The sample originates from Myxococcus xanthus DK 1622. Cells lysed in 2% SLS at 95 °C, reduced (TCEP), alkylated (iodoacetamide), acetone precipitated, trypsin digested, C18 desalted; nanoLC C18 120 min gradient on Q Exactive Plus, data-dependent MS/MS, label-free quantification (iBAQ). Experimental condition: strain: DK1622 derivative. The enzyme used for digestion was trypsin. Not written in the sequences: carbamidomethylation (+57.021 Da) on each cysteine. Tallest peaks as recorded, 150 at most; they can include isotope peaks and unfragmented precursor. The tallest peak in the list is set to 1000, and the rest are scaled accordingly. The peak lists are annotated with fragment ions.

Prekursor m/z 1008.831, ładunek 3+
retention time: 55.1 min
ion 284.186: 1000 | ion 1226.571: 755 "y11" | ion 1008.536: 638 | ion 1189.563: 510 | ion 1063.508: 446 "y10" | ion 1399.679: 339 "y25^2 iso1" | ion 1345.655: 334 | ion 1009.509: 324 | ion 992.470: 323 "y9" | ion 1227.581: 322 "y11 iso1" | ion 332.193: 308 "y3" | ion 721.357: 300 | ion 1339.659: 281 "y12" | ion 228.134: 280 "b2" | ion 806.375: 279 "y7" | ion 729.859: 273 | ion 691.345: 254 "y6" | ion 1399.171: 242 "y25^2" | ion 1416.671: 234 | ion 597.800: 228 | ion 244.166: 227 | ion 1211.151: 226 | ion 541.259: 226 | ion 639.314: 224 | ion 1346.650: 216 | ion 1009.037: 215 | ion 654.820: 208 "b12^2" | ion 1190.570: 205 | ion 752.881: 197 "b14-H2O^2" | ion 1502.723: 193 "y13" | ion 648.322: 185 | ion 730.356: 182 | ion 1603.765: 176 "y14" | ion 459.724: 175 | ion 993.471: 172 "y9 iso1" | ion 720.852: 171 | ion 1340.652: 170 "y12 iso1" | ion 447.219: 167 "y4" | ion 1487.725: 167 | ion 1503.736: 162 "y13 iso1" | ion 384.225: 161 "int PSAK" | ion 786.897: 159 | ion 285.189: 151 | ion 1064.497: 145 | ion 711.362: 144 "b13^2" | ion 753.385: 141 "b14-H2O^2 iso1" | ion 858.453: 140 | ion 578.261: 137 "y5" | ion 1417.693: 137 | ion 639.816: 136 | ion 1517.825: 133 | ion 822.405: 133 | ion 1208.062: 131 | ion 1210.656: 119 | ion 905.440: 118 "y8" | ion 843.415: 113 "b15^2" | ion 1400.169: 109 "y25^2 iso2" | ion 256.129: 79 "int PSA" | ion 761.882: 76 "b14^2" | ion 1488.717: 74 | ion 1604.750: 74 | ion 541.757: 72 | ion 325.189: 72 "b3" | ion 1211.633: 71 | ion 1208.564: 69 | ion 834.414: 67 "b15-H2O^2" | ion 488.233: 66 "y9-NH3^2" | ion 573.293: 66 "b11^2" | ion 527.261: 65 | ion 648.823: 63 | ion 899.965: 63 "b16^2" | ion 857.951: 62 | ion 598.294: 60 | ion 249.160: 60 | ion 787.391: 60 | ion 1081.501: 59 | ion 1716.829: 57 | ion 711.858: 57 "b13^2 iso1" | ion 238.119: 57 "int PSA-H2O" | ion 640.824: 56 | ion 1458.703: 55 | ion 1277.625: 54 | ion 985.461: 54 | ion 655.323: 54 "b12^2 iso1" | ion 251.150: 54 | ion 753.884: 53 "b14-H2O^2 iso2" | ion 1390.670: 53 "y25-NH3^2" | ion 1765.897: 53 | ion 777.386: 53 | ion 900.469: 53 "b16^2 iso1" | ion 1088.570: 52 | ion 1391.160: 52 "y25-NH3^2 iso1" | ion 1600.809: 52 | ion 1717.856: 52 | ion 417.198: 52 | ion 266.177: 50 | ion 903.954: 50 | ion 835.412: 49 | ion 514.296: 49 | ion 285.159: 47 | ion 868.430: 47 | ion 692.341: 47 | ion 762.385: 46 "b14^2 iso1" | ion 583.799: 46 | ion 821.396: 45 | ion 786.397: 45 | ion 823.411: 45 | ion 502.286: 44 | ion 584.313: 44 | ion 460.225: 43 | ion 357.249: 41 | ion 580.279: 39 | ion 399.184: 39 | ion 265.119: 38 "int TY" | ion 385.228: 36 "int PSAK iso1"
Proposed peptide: NLPSAKPENHGYLTYIYASVDLMDGQK
Conf.: confident, 99%
Modified residues: none
Elemental formula: C135H206N34O43S
Theoretical neutral mass: 3023.4699 Da
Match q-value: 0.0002
Protein: Membrane protein (MXAN_6520, Q1CY80)
Organism: Myxococcus xanthus
Likely also present: ITDSLAAGVGFYTPFGASSR/2 at m/z 1009.00, with b4 417.198, y8 822.405, y11 1189.563, y13 1345.655, y15 1487.725, y16 1600.809